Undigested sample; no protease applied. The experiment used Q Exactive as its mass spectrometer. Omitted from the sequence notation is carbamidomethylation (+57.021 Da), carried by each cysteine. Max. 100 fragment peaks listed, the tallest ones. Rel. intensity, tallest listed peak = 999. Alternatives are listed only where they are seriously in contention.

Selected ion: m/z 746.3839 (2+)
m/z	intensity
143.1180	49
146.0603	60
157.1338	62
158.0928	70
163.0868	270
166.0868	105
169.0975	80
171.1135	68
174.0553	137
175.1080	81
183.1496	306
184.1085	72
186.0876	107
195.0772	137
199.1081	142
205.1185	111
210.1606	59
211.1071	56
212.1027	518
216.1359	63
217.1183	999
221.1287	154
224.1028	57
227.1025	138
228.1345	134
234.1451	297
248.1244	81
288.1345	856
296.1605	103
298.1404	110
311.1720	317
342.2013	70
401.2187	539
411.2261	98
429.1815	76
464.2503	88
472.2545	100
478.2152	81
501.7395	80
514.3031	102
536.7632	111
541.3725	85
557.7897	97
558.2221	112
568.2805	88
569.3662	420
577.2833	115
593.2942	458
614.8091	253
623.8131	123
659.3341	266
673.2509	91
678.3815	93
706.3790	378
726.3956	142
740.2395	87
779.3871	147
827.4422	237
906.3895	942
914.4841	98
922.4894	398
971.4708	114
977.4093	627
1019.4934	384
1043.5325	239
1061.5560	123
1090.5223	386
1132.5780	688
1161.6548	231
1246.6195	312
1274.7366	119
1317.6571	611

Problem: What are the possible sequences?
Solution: LNTFLHTSFANAVG
Posterior probability: 99%
Could also be: none close

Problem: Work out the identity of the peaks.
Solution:
- y2, 175.1080
- b2, 228.1345
- b6, 726.3956
- b7, 827.4422
- b8, 914.4841
- b9, 1061.5560
- b10, 1132.5780
- b11, 1246.6195
- b11++, 623.8131
- b12, 1317.6571
- b12++, 659.3341
- b2-NH3, 211.1071
- b3-H2O, 311.1720
- b9-H2O, 1043.5325
- b10-H2O++, 557.7897
- b11-H2O++, 614.8091